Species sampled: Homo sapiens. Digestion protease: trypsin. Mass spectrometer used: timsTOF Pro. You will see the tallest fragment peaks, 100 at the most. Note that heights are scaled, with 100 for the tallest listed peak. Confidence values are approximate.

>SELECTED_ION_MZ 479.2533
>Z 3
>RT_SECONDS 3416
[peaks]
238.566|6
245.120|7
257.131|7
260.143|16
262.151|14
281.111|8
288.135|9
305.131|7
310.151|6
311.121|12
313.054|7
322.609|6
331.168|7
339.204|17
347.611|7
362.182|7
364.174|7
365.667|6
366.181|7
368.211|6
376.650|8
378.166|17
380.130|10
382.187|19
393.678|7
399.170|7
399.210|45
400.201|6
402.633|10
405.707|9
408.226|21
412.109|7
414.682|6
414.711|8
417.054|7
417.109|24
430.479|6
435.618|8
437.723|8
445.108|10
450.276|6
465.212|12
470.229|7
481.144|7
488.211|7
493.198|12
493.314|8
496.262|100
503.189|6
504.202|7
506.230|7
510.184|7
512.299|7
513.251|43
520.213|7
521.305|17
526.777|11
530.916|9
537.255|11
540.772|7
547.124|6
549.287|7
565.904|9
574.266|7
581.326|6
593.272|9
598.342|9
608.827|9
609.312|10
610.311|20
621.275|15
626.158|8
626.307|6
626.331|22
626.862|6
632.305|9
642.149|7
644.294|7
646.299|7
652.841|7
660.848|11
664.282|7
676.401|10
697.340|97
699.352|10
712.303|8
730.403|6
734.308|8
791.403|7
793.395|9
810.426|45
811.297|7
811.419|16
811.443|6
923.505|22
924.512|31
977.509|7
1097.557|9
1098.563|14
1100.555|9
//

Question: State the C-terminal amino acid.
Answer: Residue: arginine (R).

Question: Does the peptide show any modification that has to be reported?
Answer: Yes (propionamide on C4).

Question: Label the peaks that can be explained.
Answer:
ion	m/z
y2+	262.15
b3+	339.20
y3-NH3+	382.19
y3+	399.21
y4+	496.26
b4+	513.25
y9-NH3++	540.77
y9++	549.29
y5-NH3+	593.27
a5+	598.34
b5-NH3+	609.31
y5+	610.31
b5+	626.33
y11-H2O++	660.85
y6+	697.34
y7-NH3+	793.40
y7+	810.43
y8+	923.51
y9+	1097.56

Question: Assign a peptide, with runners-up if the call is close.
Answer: PQIC(pam)LLSNPHSR (99%)

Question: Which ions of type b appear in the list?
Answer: b3, b4 and b5.

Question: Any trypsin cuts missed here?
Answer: No, none.

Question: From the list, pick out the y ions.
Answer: y2, y3, y4, y5, y6, y7, y8 and y9.